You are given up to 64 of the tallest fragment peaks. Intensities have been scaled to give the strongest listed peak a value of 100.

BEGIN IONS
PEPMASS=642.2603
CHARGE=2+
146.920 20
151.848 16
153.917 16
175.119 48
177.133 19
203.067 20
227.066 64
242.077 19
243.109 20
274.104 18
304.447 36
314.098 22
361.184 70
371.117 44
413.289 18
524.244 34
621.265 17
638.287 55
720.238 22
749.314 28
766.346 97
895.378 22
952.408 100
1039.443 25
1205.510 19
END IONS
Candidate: (+42.01)-SDSGEQNYGER (very strong, 99%)
Explained intensity: 79%; Cleavages seen: 8 of 10; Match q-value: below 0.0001; Observed mass: 1282.506 Da
Interpreted peaks: y8 (952.408), y6 (766.346), y3 (361.184), b2-18 (227.066), y5 (638.287), y1 (175.119), b4-18 (371.117), y4 (524.244), y6-17 (749.314), y9 (1039.443), y7 (895.378), b3-18 (314.098), internal DS (203.067), internal QN (243.109), internal SGE (274.104), y5-17 (621.265)

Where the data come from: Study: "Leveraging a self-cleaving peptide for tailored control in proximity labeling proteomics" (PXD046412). The material is from Homo sapiens. The study tests a T2A self-cleaving peptide and a non-cleavable mutant as matched controls for TurboID proximity labeling, so that the protein of interest is present in both experimental and control setups. It is applied to find interactors of the glucocorticoid receptor and the SARS-CoV-2 nucleocapsid and NSP7 proteins in doxycycline-inducible human cells. Experimental condition: material: cells; extract: streptavidin pull-down of biotinylated proteins. Proteins were proteolysed with trypsin. What were the spectra measured on? Q Exactive HF. Charge deconvolution was applied to those fragments whose charge was readable.